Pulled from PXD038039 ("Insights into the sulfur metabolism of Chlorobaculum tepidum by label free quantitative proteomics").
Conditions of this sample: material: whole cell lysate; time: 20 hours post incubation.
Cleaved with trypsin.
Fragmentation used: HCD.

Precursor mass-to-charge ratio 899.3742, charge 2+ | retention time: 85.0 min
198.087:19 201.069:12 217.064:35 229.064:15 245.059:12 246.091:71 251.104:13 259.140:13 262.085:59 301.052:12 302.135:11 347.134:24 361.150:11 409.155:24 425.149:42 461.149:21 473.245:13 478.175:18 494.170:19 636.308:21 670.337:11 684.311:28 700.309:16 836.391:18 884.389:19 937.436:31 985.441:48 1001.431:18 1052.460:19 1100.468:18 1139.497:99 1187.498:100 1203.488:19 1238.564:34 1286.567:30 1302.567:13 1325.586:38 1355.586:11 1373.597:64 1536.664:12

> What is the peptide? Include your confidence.
M[+15.9949]NYSVSDTAEYGGMTR, 0.99

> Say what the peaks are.
| m/z | ion |
|---|---|
| 198.087 | b2-CH4SO |
| 245.059 | b2-NH3 |
| 246.091 | int(GGM) |
| 251.104 | int(YS) |
| 259.140 | y2-NH3 |
| 262.085 | b2 |
| 302.135 | int(VSD) |
| 361.150 | b3-CH4SO |
| 409.155 | int(YGGM) |
| 425.149 | b3 |
| 494.170 | b4-H2O |
| 684.311 | y6 |
| 884.389 | y8 |
| 985.441 | y9 |
| 1100.468 | y10 |
| 1187.498 | y11 |
| 1286.567 | y12 |
| 1355.586 | y13-H2O |
| 1373.597 | y13 |
| 1536.664 | y14 |

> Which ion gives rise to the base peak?
For m/z 1187.498, the assignment is y11: the last 11 residues (SDTAEYGGMTR), charge 1+.

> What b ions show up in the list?
b2 and b3.

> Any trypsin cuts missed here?
No, none.